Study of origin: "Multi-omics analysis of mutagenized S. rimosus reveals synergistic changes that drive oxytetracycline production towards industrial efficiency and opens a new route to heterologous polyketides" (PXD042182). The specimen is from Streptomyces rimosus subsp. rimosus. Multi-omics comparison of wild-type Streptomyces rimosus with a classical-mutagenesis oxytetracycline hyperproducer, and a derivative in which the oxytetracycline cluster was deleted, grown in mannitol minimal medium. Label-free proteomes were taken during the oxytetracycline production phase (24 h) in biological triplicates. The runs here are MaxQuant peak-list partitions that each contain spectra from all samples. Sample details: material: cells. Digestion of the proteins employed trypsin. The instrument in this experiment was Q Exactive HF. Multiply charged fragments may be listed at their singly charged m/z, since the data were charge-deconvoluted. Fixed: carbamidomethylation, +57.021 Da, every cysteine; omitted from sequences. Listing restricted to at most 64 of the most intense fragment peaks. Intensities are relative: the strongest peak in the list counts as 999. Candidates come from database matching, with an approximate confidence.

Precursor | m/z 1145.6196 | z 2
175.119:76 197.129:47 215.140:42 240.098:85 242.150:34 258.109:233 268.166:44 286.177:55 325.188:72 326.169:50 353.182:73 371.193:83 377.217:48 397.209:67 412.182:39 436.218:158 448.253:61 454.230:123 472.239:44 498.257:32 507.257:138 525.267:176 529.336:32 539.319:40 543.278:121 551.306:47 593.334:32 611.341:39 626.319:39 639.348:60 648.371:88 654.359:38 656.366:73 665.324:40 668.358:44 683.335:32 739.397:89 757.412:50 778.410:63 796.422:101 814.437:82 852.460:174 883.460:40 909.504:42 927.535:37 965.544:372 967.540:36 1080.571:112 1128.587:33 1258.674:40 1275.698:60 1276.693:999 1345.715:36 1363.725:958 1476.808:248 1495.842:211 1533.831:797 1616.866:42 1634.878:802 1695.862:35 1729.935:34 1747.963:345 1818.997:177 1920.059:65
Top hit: EQITALTGLSPVDLGFSLATTR - near certain, 99%
Modified residues: none; Chemical formula: C101H168N26O34; Share of listed intensity explained: 83%; Cleavages seen: 16 of 21; Source protein: Phenolphthiocerol synthesis polyketide synthase type I Pks15/1 (SRIMR7_01755, A0ABY3YSW9); Neutral mass: 2289.225 Da
Explained peaks: y1 = 175.119, y3 = 377.217, y4 = 448.253, y6 = 648.371, y8 = 852.460, y9 = 965.544, y10 = 1080.571, y12 = 1276.693, y13 = 1363.725, y14 = 1476.808, y15 = 1533.831, y16 = 1634.878, y17 = 1747.963, y18 = 1818.997, y19 = 1920.059, b2 = 258.109, b3 = 371.193, b4 = 472.239, b5 = 543.278, b6 = 656.366, b7 = 757.412, b8 = 814.437, y7-NH3 = 778.410, y12-H2O = 1258.674, y13-H2O = 1345.715, y16-H2O = 1616.866, b2-H2O = 240.098, b3-H2O = 353.182, b4-H2O = 454.230, b5-H2O = 525.267, b7-H2O = 739.397, b8-H2O = 796.422, b9-H2O = 909.504, internal PV = 197.129, internal IT = 215.140, internal QI = 242.150, internal ITA-H2O = 268.166, internal ITA = 286.177